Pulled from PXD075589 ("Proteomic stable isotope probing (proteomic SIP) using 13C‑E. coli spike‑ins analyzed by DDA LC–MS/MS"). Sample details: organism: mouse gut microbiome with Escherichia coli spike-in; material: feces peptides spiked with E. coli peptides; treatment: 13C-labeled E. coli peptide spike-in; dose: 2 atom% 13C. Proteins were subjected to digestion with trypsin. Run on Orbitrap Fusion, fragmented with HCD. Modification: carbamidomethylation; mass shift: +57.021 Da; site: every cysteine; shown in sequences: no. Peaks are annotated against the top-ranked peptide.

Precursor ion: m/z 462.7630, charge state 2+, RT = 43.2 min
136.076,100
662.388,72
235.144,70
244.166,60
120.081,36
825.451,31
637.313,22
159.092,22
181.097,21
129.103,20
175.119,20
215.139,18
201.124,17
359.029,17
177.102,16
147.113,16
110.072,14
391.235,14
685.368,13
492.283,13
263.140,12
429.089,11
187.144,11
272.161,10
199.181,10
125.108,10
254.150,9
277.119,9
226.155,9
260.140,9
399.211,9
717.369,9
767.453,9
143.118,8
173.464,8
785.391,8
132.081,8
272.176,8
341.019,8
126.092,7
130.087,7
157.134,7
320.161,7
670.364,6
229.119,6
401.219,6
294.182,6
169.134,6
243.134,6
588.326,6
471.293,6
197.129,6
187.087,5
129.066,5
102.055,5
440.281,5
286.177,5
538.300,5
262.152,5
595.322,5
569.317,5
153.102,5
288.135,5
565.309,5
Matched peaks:
| m/z | ion |
|---|---|
| 120.081 | immonium F |
| 129.103 | y1-H2O |
| 130.087 | y1-NH3 |
| 136.076 | immonium Y |
| 147.113 | y1 |
| 187.144 | int IT-CO |
| 197.129 | int IT-H2O |
| 215.139 | int IT |
| 226.155 | y2-H2O |
| 235.144 | a2 |
| 244.166 | y2 |
| 254.150 | int GIT-H2O |
| 263.140 | b2 |
| 272.161 | int GIT |
| 294.182 | y5-H2O 2+ |
| 320.161 | b3 |
| 391.235 | y3 |
| 492.283 | y4 |
| 662.388 | y6 |
| 825.451 | y7 |
Call: VYGITFPK
Posterior probability: 0.99
Precursor mass error: -0.2 ppm; Intensity explained: 57%; Cleavages seen: 7 of 7; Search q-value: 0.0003; Neutral mass: 923.511 Da; Order taken from the database: none